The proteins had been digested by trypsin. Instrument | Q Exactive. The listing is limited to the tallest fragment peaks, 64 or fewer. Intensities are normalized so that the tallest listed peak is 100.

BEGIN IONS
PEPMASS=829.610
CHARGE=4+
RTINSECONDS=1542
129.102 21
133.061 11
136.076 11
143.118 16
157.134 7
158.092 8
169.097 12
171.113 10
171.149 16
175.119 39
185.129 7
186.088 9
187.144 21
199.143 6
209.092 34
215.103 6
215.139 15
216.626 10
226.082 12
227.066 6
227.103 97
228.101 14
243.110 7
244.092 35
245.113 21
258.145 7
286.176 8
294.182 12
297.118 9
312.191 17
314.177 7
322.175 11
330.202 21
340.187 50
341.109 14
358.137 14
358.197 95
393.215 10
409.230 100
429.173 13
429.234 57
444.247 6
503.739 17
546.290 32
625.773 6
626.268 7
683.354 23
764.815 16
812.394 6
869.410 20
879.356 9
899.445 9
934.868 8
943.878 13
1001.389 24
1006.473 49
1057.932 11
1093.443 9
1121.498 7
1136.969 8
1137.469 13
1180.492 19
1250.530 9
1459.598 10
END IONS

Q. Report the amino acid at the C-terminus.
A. R = arginine.

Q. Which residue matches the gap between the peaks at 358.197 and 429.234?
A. A difference of 71.037 is observed; it matches alanine (A), residue mass 71.037.

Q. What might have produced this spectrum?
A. [Acetyl]-TTLAVDQNASSAIDENDYDEDHGEHHPHR 99%

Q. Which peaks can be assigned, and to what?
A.
136.08	Y immonium
143.12	int AV-CO
157.13	int LA-CO
158.09	y1-NH3
171.11	int AV
175.12	y1
185.13	int LA
186.09	int NA
187.14	int TL-CO
215.10	int VD
215.14	int TL
227.10	b2-H2O
243.11	int QN
244.09	int DQ
245.11	b2
286.18	int TLA
330.20	a3
340.19	b3-H2O
358.14	int DQN
358.20	b3
409.23	y3
429.17	int DQNA
429.23	b4
503.74	y8++
546.29	y4
625.77	y10++
683.35	y5
764.82	y12++
812.39	y6
869.41	y7
879.36	y14++
934.87	y15-H2O++
943.88	y15++
1001.39	y16++
1006.47	y8
1057.93	y17++
1093.44	y18++
1121.50	y9
1136.97	y19++
1137.47	y19++ isotope
1180.49	y20++
1250.53	y10

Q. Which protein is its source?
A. Pyruvate carboxylase (AA0117_g6085, A0A177DP67, Alternaria alternata), residues 2 to 30.

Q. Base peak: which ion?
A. That peak, m/z 409.230, is y3: the last 3 residues (PHR), charge 1+.

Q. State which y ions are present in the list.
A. y1, y3, y4, y5, y6, y7, y8, y9, y10, y12, y14, y15, y16, y17, y18, y19 and y20.